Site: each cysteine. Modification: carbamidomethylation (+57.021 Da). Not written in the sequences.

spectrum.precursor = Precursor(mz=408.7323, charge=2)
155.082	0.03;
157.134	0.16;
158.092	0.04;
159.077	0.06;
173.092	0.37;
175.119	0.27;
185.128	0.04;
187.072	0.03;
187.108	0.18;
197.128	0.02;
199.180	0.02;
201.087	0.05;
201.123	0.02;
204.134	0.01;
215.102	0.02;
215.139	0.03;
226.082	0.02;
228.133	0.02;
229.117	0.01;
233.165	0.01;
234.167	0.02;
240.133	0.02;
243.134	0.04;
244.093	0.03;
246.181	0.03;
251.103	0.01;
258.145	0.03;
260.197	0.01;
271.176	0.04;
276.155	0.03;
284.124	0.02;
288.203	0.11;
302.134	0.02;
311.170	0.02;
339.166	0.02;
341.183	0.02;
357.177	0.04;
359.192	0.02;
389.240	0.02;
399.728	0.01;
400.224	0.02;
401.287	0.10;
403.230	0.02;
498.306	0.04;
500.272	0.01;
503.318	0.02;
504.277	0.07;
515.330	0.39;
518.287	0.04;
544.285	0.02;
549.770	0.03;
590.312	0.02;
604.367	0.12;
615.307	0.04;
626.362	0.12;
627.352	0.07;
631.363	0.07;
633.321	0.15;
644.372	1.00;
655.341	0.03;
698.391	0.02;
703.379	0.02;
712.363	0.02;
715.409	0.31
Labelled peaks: 175.119 (y1) | 288.203 (y2) | 401.287 (y3) | 515.330 (y4) | 644.372 (y5) | 715.409 (y6) | 173.092 (b2) | 302.134 (b3) | 158.092 (y1-NH3) | 271.176 (y2-NH3) | 498.306 (y4-NH3) | 626.362 (y5-H2O) | 627.352 (y5-NH3) | 155.082 (b2-H2O) | 284.124 (b3-H2O) | 399.728 (precursor-H2O(2+)) | 201.087 (int AE) | 226.082 (int EN-H2O) | 228.133 (int NL) | 244.093 (int EN) | 339.166 (int ENL-H2O) | 357.177 (int ENL)
Plausible peptides:
#1 TAENLIR [0.99]
Elemental formula: C34H61N11O12
Precursor error: -0.1 ppm
Matched intensity: 66%
Cleavages seen: 6 of 6
Taxon: Aquifex aeolicus
Stretches of unproven order: none

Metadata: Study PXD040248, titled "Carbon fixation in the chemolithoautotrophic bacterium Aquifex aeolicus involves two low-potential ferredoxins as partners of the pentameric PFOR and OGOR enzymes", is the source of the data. Material from Aquifex aeolicus was analysed. Sample details: strain: VF5; material: cells; medium: SME mineral medium with thiosulfate under H2/CO2; time: late exponential phase; extract: total protein extract (5% SDS), S-Trap digestion. Protease for the digest: trypsin. The fragmentation method was HCD, and the measurements were made on Q Exactive.